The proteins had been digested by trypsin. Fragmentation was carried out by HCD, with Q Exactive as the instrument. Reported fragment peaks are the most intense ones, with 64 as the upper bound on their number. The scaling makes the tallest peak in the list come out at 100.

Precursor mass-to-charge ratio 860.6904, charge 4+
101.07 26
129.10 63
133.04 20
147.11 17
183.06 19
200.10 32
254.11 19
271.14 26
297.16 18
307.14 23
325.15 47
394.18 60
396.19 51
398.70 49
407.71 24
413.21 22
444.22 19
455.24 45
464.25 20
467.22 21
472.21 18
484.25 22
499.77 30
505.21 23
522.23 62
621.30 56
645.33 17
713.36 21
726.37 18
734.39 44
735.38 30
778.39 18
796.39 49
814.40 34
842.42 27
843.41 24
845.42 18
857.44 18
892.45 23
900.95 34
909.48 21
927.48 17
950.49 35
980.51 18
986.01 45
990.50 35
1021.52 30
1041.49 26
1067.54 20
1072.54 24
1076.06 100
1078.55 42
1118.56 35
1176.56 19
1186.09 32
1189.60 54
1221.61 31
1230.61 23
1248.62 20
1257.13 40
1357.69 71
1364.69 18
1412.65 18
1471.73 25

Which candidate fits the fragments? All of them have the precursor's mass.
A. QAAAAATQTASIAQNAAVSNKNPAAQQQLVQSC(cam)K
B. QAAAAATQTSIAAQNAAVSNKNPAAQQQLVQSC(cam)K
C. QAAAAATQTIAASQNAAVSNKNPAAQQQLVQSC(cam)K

C = QAAAAATQTIAASQNAAVSNKNPAAQQQLVQSC(cam)K. b and y ion matches: 23 for A, 23 for B and 27 for C.

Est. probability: 99%
Assignments: 147.11 y1; 307.14 y2; 394.18 y3; 522.23 y4; 621.30 y5; 734.39 y6; 990.50 y8; 1118.56 y9; 1189.60 y10; 1357.69 y12; 1471.73 y13; 857.44 y15^2; 900.95 y16^2; 950.49 y17^2; 986.01 y18^2; 1021.52 y19^2; 1078.55 y20^2; 1186.09 y22^2; 1221.61 y23^2; 1257.13 y24^2; 200.10 b2; 271.14 b3; 413.21 b5; 484.25 b6; 713.36 b8; 814.40 b9; 927.48 b10; 129.10 y1-H2O; 505.21 y4-NH3; 845.42 y7-NH3; 892.45 y16-NH3^2; 1248.62 y24-NH3^2; 254.11 b3-NH3; 325.15 b4-NH3; 396.19 b5-NH3; 467.22 b6-NH3; 796.39 b9-H2O; 909.48 b10-H2O; 980.51 b11-H2O; 101.07 a1; 444.22 internal-SNKN; 133.04 Imm-C(cam)